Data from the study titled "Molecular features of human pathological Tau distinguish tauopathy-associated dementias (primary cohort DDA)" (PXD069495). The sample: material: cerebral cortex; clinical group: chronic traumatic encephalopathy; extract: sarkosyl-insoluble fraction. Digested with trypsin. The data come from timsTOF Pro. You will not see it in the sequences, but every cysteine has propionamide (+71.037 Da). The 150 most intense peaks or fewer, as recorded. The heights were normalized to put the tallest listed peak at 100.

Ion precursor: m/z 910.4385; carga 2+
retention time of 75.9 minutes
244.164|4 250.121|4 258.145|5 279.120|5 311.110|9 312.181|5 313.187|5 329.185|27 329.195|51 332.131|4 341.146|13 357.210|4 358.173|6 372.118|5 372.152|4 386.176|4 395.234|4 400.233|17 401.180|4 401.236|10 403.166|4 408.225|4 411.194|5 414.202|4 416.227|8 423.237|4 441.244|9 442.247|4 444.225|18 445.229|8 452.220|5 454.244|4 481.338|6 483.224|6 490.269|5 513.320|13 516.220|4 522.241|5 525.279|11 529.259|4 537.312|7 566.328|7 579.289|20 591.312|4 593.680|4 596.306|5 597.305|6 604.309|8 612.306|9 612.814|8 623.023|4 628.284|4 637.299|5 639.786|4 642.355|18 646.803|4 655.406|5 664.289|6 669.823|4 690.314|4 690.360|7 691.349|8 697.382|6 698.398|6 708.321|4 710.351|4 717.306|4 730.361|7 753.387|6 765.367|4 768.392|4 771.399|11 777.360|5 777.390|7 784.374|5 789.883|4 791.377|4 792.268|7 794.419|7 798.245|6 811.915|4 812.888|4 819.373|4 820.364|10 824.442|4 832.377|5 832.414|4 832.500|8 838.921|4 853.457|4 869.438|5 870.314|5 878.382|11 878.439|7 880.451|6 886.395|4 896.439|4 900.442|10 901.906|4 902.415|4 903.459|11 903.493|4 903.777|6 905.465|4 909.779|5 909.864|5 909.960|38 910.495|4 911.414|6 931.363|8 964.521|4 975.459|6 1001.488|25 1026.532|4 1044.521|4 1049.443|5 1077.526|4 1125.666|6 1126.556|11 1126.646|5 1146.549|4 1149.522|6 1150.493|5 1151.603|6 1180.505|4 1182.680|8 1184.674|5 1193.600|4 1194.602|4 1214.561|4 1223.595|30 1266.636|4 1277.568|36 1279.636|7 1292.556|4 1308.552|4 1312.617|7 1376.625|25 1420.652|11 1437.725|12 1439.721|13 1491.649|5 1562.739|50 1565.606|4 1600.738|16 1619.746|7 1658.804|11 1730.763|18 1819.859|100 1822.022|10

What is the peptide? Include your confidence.
1. SLGWVEM(ox)TEEELAPGR [99%]

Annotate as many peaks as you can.
mz,ion
329.20,y3+
400.23,y4+
513.32,y5+
642.36,y6+
771.40,y7+
900.44,y8+
1001.49,y9+
1277.57,y11+
1376.63,y12+
1562.74,y13+
1619.75,y14+
258.15,b3+
444.23,b4+
819.37,b7+
1049.44,b9+
1420.65,b12+
1491.65,b13+
753.39,y7-H2O+
525.28,b5-H2O+
416.23,a4+
791.38,a7+
901.91,precursor-NH3++
1819.86,precursor+
445.23,b4+ 13C
902.42,precursor-NH3++ 13C

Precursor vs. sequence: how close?
Calc. m/z 910.4302, error +9.1 ppm.

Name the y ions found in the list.
y3, y4, y5, y6, y7, y8, y9, y11, y12, y13 and y14.

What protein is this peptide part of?
Amyloid beta precursor protein binding family B member 1 (APBB1, O00213), residues 374 to 389.